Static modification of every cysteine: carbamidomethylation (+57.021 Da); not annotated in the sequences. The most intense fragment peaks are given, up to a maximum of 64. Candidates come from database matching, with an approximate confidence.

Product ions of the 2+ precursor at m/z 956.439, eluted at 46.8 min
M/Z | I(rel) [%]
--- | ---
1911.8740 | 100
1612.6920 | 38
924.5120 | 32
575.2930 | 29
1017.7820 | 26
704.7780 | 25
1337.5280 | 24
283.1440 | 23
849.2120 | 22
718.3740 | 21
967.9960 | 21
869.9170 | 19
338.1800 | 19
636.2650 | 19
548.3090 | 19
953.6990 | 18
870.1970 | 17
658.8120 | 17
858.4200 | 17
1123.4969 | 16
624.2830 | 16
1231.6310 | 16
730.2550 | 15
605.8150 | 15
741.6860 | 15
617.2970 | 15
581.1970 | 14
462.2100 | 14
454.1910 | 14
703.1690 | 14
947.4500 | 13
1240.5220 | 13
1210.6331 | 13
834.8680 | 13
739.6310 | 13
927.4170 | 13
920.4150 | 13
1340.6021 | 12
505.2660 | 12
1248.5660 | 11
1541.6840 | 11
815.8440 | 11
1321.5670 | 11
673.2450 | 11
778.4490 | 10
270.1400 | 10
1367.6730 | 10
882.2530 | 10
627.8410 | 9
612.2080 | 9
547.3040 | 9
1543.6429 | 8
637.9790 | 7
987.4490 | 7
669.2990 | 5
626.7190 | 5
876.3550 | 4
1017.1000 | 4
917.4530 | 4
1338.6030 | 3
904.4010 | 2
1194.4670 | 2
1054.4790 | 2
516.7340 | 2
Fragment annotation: 338.1800 (y2 +YR), 1054.4790 (y8), 1240.5220 (y10 +EG), 669.2990 (y11++ +P), 1541.6840 (y13 +GF), 1612.6920 (y14 +A), 575.2930 (b5), 858.4200 (b8 +PEG), 547.3040 (a5), 947.4500 (precursor-H2O++), 1911.8740 (precursor)
Candidates, best first:
1. WIAGFPEGQEAWSDYR	very likely, 90%
PTMs: none
Matched intensity: 27%
Bond coverage: 6 of 15
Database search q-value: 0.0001
Protein match: Susd and RagB outer membrane lipoprotein (SAMN05444388_10227, A0A1M5IBB6)
Taxon: Flavobacterium johnsoniae
Measured neutral mass: 1910.863 Da

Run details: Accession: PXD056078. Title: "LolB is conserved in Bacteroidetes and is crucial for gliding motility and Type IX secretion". Sampled organism(s): Flavobacterium johnsoniae. The proteins were cleaved with trypsin. The experiment used timsTOF Pro as its mass spectrometer.